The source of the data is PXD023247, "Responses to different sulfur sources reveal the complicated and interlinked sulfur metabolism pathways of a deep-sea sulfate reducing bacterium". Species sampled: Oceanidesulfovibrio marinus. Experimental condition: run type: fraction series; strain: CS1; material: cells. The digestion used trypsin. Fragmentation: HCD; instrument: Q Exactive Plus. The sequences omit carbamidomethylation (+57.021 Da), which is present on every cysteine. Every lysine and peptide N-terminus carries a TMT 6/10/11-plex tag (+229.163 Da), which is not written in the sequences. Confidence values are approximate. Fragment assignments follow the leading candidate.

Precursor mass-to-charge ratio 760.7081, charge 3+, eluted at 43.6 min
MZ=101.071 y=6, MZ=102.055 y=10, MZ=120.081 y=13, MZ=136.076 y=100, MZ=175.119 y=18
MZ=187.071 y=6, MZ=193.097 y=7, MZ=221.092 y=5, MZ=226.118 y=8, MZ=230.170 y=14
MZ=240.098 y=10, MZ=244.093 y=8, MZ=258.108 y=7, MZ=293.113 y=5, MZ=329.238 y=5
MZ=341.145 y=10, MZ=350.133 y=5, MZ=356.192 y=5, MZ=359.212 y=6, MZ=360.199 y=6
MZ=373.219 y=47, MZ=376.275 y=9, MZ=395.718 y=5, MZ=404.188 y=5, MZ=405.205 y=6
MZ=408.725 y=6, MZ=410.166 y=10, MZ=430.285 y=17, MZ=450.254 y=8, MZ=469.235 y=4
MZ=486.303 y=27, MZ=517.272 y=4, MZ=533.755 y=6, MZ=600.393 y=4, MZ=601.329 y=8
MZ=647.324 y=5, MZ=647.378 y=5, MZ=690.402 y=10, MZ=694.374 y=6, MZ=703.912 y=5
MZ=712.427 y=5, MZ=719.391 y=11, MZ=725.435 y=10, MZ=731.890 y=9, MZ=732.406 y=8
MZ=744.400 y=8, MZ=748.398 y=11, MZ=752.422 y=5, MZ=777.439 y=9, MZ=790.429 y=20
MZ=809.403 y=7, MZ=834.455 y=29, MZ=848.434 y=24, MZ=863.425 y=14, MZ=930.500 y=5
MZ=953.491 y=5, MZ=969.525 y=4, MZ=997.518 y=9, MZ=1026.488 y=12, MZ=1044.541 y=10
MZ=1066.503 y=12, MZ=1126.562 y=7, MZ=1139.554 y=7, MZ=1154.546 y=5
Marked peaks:
ion	m/z
y1	175.12
y3	373.22
y4	486.30
y5	601.33
y6	748.40
y7	863.43
y8	1026.49
y9	1154.55
b1	329.24
b2	430.29
b4	690.40
b5	777.44
b6	834.46
b7	997.52
b8	1126.56
y3-17	356.19
a7	969.53
internal GY-28	193.10
internal GY	221.09
internal EQ-18	240.10
internal EQ	258.11
internal YE	293.11
internal GYE	350.13
Imm-Q	101.07
Imm-E	102.06
Imm-F	120.08
Imm-Y	136.08
whole tag	230.17
Candidates:
  VTPYSGYEQYDFDIPTR (99%)
PTMs: only the fixed ones | Molecular formula: C102[13C]4H151N22[15N]O33 | Theoretical neutral mass: 2279.0949 Da | Precursor error: +3.3 ppm | Bonds covered: 14 of 16 | From protein: Multifunctional fusion protein (nuoB, A0ABX6NNN2) | Species: Oceanidesulfovibrio marinus